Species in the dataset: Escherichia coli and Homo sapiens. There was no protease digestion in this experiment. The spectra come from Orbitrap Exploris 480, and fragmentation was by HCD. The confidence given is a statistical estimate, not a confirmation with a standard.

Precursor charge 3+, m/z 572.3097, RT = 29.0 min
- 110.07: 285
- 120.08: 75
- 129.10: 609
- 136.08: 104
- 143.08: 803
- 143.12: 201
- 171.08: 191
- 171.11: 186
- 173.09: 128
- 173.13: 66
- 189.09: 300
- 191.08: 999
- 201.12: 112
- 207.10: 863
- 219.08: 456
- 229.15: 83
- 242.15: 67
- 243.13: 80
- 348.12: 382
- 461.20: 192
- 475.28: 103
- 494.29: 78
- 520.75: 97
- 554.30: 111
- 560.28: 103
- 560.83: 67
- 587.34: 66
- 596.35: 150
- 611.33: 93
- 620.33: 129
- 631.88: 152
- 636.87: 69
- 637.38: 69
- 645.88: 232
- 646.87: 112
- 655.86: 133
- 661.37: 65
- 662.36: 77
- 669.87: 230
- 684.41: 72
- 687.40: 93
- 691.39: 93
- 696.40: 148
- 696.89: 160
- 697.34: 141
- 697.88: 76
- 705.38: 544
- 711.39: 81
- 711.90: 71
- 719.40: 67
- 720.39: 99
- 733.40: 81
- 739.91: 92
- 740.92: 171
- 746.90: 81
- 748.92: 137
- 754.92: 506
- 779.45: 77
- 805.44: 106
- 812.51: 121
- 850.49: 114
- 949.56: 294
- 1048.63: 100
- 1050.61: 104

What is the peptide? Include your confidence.
SMELVHKQSKAVAVTS - 99%

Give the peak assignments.
mz,ion
207.10,y2
684.41,y13²⁺
748.92,y14²⁺
219.08,b2
348.12,b3
461.20,b4
560.28,b5
697.34,b6
620.33,b11²⁺
669.87,b12²⁺
705.38,b13²⁺
754.92,b14²⁺
805.44,b15²⁺
189.09,y2-H2O
739.91,y14-H2O²⁺
611.33,b11-H2O²⁺
191.08,a2
143.12,internal AV-CO
171.11,internal AV
173.13,internal VT-CO
201.12,internal VT
242.15,internal AVA
243.13,internal EL
110.07,H immonium

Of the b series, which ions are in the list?
b2, b3, b4, b5, b6, b11, b12, b13, b14 and b15.

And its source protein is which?
Cytoplasmic dynein 1 intermediate chain 2 (DYNC1I2, Q13409, Homo sapiens), residues 421 to 436.

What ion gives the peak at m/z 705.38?
The ion b13²⁺ gives the peak at m/z 705.38; it corresponds to the first 13 residues (SMELVHKQSKAVA), charge 2+.